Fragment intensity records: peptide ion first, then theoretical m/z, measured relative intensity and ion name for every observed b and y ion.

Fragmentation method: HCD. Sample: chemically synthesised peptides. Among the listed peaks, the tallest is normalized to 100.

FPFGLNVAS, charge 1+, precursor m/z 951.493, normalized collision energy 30
245.128 86 <b2> / 392.197 28 <b3> / 449.218 64 <b4> / 562.302 58 <b5> / 676.345 100 <b6>
775.414 95 <b7> / 804.425 41 <y8> / 846.451 38 <b8>

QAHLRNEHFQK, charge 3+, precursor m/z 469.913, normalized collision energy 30
147.113 56 <y1> / 275.171 11 <y2> / 280.153 6 <y4(2+)> / 337.162 6 <b3> / 422.240 22 <y3>
479.746 39 <y7(2+)> / 493.749 17 <b8(2+)> / 536.288 61 <y8(2+)> / 567.284 33 <b9(2+)> / 604.818 100 <y9(2+)>
631.313 28 <b10(2+)> / 640.336 44 <y10(2+)> / 849.433 6 <b7>

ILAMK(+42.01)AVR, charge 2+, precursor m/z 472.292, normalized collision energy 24
175.119 3 <y1> / 227.175 30 <b2> / 274.187 2 <y2> / 298.213 8 <b3> / 323.689 3 <y5(2+)>
345.224 4 <y3> / 359.207 12 <y6(2+)> / 415.749 8 <y7(2+)> / 515.330 9 <y4> / 646.370 16 <y5>
717.408 100 <y6> / 830.492 16 <y7>

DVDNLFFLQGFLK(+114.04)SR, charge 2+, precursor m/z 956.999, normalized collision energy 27
215.103 11 <b2> / 262.151 24 <y2> / 444.173 26 <b4> / 504.289 20 <y3> / 557.257 38 <b5>
617.373 15 <y4> / 704.325 18 <b6> / 764.441 16 <y5> / 821.463 87 <y6> / 851.393 15 <b7>
949.521 73 <y7> / 964.477 16 <b8> / 1062.605 78 <y8> / 1209.674 100 <y9> / 1356.742 89 <y10>
1651.848 10 <b13>

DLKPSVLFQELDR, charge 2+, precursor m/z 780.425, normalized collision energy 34
175.119 20 <y1> / 229.118 3 <b2> / 290.146 2 <y2> / 357.213 2 <b3> / 403.230 5 <y3>
454.266 3 <b4> / 532.273 3 <y4> / 602.322 11 <y10(2+)> / 640.366 2 <b6> / 660.331 5 <y5>
666.370 20 <y11(2+)> / 722.912 2 <y12(2+)> / 807.400 13 <y6> / 920.484 14 <y7> / 1019.552 5 <y8>
1106.584 9 <y9> / 1203.637 100 <y10>

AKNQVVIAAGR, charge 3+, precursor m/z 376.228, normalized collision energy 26
175.119 6 <y1> / 187.611 2 <y4(2+)> / 200.139 2 <b2> / 221.624 2 <b4(2+)> / 232.140 8 <y2>
244.153 6 <y5(2+)> / 271.158 8 <b5(2+)> / 303.178 30 <y3> / 314.182 2 <b3> / 320.692 3 <b6(2+)>
374.215 86 <y4> / 412.753 2 <b8(2+)> / 442.241 16 <b4> / 487.299 100 <y5> / 541.309 34 <b5>
586.367 21 <y6> / 640.378 22 <b6> / 753.462 3 <b7>